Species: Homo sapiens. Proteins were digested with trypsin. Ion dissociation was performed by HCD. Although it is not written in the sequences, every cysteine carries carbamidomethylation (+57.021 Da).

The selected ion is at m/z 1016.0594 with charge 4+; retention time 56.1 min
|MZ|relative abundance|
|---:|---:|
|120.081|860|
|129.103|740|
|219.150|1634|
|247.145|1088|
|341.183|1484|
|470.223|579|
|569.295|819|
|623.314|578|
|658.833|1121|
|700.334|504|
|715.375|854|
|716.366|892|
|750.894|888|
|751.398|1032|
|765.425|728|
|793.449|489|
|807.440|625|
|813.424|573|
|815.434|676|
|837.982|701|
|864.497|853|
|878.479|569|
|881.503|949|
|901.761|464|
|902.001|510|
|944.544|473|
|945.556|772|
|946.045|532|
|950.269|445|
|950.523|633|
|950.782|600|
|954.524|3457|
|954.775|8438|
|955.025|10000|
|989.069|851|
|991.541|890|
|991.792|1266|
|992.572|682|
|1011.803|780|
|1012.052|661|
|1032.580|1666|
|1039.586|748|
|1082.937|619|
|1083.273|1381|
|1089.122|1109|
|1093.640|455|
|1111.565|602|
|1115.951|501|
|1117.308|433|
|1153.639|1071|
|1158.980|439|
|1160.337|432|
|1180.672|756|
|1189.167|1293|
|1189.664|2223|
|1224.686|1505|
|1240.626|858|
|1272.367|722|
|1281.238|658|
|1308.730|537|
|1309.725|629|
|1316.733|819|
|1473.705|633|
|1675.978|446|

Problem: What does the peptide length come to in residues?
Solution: 38 residues long.

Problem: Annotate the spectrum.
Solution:
120.08,imm. F
219.15,a2
247.15,b2
341.18,PDK internal
470.22,PDKE internal
569.30,PDKEV internal
623.31,b11++
658.83,b12++
700.33,PDKEVM internal
715.38,b13++
716.37,b6
750.89,b14++
751.40,b14++ isotope
765.43,y6
807.44,b15++
815.43,b7
837.98,y15++
864.50,y7
878.48,b17++
881.50,y16++
945.56,y17++
954.52,y36++++
954.78,y36++++ isotope
955.03,y36++++ 2nd isotope
989.07,y18++
1011.80,prec-NH3++++
1012.05,prec-NH3++++ isotope
1032.58,y19++
1082.94,y31+++
1083.27,y31+++ isotope
1089.12,y20++
1093.64,y9
1115.95,y32+++
1153.64,y21++
1158.98,y33+++
1180.67,y10
1189.17,y22++
1189.66,y22++ isotope
1224.69,y23++
1272.37,y36+++
1281.24,y24++
1308.73,y11
1309.73,y11 isotope
1316.73,y25++

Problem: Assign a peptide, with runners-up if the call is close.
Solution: VFPDKEVMLDAALALAAEISSKSPVAVQSTKVNLLYSR (0.99)